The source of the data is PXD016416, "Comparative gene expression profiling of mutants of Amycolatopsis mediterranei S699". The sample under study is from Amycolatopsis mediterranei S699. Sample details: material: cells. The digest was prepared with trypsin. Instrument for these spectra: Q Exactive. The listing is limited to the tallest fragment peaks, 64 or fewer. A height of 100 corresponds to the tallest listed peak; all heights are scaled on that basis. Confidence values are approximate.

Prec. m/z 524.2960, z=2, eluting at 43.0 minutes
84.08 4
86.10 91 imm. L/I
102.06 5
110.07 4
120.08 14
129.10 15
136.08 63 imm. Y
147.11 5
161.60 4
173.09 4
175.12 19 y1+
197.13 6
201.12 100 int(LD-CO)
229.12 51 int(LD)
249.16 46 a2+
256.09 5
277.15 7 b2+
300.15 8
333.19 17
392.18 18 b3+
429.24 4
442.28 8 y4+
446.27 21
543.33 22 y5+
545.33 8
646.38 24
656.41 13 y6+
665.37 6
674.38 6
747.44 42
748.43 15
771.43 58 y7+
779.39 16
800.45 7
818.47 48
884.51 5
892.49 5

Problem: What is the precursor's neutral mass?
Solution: Take the m/z, subtract 1.00728, multiply what remains by 2, and you get 1046.577 Da.

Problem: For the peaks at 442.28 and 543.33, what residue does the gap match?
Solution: The two peaks differ by 101.05; this matches threonine (T), residue mass 101.05.

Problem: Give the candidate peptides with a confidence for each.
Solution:
#1 YLDITPLGR [99%]

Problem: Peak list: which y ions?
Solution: y1, y4, y5, y6 and y7.

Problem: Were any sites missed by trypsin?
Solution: Zero.

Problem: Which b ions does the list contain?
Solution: b2 and b3.